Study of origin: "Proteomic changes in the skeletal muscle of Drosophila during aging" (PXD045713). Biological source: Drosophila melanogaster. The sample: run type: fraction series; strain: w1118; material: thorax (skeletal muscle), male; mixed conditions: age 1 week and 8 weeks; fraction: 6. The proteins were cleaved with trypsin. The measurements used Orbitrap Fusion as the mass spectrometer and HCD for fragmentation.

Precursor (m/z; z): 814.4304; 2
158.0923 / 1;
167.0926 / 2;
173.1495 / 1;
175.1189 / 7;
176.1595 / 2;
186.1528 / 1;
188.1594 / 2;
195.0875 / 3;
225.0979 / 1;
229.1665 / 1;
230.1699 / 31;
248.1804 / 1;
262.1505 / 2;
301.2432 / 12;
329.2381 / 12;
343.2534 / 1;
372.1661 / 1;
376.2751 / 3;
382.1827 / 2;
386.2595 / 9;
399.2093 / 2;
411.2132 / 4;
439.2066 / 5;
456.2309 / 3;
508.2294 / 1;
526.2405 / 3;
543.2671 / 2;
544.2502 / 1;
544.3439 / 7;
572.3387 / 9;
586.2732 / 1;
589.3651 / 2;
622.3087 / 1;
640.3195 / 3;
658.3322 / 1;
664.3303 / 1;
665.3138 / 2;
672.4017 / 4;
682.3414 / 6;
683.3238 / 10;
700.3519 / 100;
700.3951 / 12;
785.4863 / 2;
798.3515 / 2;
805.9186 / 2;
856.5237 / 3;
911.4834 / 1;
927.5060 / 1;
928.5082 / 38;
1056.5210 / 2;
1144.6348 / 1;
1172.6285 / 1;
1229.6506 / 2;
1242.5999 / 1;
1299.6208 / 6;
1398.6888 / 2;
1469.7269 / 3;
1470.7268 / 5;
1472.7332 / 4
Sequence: [+229.1629]-VGWQIDPFGHSR
Match confidence: very high
Molecular formula: C72[13C]4H111N20[15N]O19
Precursor mass error: -0.4 ppm
Intensity explained: 85%
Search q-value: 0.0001
Neutral mass: 1626.846 Da
Residues whose order the peaks leave open: I5-D6, P7-F8
Fragment annotation:
175.1189  y1 +R
262.1505  y2 +S
399.2093  y3 +H
456.2309  y4 +G
700.3519  y6 +PF
1056.5210  y9 +QID
1242.5999  y10 +W
1299.6208  y11 +G
329.2381  b1 +[+229.1629]-V
386.2595  b2 +G
572.3387  b3 +W
700.3951  b4 +Q
928.5082  b6 +ID
1172.6285  b8 +PF
1229.6506  b9 +G
158.0923  y1-NH3
382.1827  y3-NH3
439.2066  y4-NH3
586.2732  y5-NH3
682.3414  y6-H2O
683.3238  y6-NH3
798.3515  y7-NH3
911.4834  b6-NH3
301.2432  a1
544.3439  a3
672.4017  a4
1144.6348  a8
805.9186  parent-NH3^2+
167.0926  internal-GH-CO
195.0875  internal-GH
225.0979  internal-HS
372.1661  internal-GWQ
526.2405  internal-PFGHS
230.1699  cleaved tag